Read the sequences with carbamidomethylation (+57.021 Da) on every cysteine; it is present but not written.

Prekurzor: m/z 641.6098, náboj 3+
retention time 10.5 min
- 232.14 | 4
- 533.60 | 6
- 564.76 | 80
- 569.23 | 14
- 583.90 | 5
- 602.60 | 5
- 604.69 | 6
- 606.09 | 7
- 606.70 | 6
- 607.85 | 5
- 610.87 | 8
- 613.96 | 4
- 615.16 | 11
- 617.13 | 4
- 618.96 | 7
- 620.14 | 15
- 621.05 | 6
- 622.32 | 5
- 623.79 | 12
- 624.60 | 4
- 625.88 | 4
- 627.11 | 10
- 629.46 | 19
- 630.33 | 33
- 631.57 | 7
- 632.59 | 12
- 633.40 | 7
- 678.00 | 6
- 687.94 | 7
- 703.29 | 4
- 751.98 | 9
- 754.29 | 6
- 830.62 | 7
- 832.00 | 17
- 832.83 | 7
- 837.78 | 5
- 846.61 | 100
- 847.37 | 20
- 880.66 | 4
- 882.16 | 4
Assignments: 569.23: y4, 754.29: y6, 687.94: y12^2, 846.61: y15^2, 564.76: y15^3, 232.14: b2, 613.96: b12^2, 678.00: b13^2
Ranking:
1) CAPGYHGNPSQGQPCHR (99%)
Modifications: only the fixed ones
Calculated monoisotopic mass: 1921.8060 Da
Mass error: +0.8 ppm
Matched intensity: 44%
Bond coverage: 5 of 16
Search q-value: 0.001
From protein: Heparan sulfate proteoglycan 2 (Hspg2, F1LTJ5)
Observed mass: 1921.808 Da
Order taken from the database: C1-A2, P3-Y5, H6-Q11, P14-R17

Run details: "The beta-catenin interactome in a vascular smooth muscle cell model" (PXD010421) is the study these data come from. The sample was prepared from Rattus norvegicus. The sample: strain: A10 (ATCC CRL-1476); material: aortic vascular smooth muscle cells; medium: high glucose DMEM with 10% fetal bovine serum; treatment: anti-beta-catenin antibody pull-down; extract: immunoprecipitate eluate. Enzymatic digestion was performed using trypsin. Fragmentation was carried out by CID, with LTQ Orbitrap Elite as the instrument. Fragments were measured at unit resolution, so match them within 0.5 m/z.